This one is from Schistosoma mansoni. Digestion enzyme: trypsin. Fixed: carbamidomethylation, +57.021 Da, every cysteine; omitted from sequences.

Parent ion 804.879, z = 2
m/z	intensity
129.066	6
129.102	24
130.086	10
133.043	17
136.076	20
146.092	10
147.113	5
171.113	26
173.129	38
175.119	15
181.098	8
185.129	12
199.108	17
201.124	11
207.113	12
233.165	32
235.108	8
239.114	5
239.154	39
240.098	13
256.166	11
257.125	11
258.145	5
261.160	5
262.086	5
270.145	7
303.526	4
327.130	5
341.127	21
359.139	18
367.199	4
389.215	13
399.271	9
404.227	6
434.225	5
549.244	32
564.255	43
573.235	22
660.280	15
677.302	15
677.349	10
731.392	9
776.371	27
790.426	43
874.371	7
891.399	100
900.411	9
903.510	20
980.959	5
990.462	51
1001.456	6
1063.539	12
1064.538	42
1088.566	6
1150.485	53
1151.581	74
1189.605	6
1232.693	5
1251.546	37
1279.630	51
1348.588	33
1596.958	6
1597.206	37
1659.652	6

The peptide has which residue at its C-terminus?
It is lysine (K).

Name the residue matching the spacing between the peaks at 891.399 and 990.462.
Peak-to-peak difference 99.063; matches valine (V), residue mass 99.068.

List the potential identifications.
#1 LFPTCVDVQCNQK (high, 99%)

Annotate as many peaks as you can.
129.102: y1-H2O+; 130.086: y1-NH3+; 133.043: immonium C(cam); 147.113: y1+; 233.165: a2+; 258.145: y2-NH3+; 261.160: b2+; 341.127: PTC-H2O internal; 359.139: PTC internal; 389.215: y3+; 549.244: y4+; 573.235: PTCVD internal; 660.280: y5-NH3+; 677.302: y5+; 776.371: y6+; 874.371: y7-NH3+; 891.399: y7+; 990.462: y8+; 1251.546: y10+; 1348.588: y11+

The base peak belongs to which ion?
At m/z 891.399: y7+, corresponding to the last 7 residues (DVQCNQK), charge 1+.

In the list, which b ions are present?
b2.

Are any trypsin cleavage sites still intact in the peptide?
None present.

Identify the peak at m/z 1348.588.
m/z 1348.588: y11+, the last 11 residues (PTCVDVQCNQK), charge 1+.